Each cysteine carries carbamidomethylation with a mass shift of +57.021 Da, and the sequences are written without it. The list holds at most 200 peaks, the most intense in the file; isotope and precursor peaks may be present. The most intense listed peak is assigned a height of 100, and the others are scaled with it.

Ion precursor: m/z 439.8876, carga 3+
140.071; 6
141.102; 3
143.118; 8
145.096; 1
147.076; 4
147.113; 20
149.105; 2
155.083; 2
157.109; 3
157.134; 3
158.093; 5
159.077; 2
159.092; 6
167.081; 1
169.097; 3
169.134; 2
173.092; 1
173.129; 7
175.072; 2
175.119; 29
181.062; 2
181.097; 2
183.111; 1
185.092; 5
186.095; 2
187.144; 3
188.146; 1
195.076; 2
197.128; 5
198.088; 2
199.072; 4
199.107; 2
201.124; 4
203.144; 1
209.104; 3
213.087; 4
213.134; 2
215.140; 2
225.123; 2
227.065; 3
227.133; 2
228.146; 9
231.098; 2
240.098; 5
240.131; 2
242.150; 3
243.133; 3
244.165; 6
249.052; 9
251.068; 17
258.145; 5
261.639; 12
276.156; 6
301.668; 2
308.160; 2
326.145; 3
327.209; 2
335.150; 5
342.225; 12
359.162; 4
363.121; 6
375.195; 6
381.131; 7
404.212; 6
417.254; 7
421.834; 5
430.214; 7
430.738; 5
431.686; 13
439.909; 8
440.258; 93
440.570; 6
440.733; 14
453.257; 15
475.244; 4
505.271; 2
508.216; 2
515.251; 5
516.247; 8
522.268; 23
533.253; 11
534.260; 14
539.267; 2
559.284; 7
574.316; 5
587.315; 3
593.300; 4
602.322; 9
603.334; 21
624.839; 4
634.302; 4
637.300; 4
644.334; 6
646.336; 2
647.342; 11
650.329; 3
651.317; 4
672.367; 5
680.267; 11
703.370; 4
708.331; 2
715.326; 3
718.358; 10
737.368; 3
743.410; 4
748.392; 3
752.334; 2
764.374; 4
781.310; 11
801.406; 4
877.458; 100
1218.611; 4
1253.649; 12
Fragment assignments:
- 147.113: y1
- 417.254: y3
- 603.334: y4
- 718.358: y5
- 228.146: b2
- 453.257: b4
- 227.133: b4(2+)
- 715.326: b6
- 508.216: b8(2+)
- 651.317: b6-CH4SO
- 159.092: imm W
Rank 1: RAPQM(ox)DWNRK (confidence 90%)
Mods: oxidation on M5
Formula: C55H88N20O16S
Precursor error: +0.1 ppm
Explained intensity: 12%
Protein's organism: Homo sapiens
Neutral mass: 1316.641 Da
Order not shown by the fragments: R1-A2, P3-Q4

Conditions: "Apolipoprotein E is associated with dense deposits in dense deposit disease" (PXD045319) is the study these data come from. Sample species: Homo sapiens. The sample: material: laser-microdissected glomeruli (FFPE kidney biopsy); clinical group: C3 glomerulonephritis. Proteolytic enzyme: trypsin.